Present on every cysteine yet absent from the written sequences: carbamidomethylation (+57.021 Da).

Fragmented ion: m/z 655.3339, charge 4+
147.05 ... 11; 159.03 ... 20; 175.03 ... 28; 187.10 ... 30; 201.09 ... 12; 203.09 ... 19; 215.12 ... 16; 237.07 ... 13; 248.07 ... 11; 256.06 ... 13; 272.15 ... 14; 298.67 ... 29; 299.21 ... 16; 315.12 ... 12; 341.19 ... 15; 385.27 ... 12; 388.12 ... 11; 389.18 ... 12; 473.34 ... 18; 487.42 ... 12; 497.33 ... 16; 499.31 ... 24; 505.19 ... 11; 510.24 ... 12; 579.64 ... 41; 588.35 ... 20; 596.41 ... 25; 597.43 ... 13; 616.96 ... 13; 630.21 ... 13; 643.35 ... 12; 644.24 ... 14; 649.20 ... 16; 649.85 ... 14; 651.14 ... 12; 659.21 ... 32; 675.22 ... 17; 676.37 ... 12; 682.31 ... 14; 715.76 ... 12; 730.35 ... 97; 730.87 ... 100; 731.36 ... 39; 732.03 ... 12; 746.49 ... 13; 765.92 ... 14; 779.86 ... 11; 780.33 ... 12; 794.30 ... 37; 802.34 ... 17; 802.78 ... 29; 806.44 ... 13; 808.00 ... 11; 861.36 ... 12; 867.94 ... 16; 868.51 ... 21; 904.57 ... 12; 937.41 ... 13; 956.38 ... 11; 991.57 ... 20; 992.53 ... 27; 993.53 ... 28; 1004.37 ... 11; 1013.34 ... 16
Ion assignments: y1 +R (175.03); y4 +LQG (473.34); y5 +D (588.35); y6 +S (675.22); y7 +A (746.49); y8 +D (861.36); b2 +TL (215.12); a2 (187.10); a3 (315.12); y12^2 or b10^2 (630.21); b13^2 or y21^3 (802.34); precursor-H2O^4 (651.14)
Rank 1: TLQQRYEVLKTENPGDASDLQGR, 0.99
Share of listed intensity explained: 16%
Backbone bonds with an ion: 7 of 22
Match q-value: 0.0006
Taxon: Homo sapiens
Precursor neutral mass: 2617.306 Da
Residues the ladder does not order: T1-L2, Q3-G15, L20-G22

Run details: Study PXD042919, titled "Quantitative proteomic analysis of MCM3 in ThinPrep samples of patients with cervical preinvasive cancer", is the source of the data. The origin of the sample is Homo sapiens. Pilot clinical proteomics study testing whether proteins measured in residual ThinPrep cervical cytology samples (notably MCM3 and EVPL) can discriminate women with no lesion (NILM), ASC-US and low-grade lesion or worse (≥LSIL). These runs are the label-free DDA shotgun analyses of individual patient ThinPrep samples, measured in monthly batches on two Orbitrap instruments; targeted PRM was used for quantification. Conditions of this sample: material: cervical cytology cells (ThinPrep liquid-based sample); method: Orbitrap Fusion, DDA. The digesting enzyme was trypsin. Fragment tolerance: 0.5 m/z.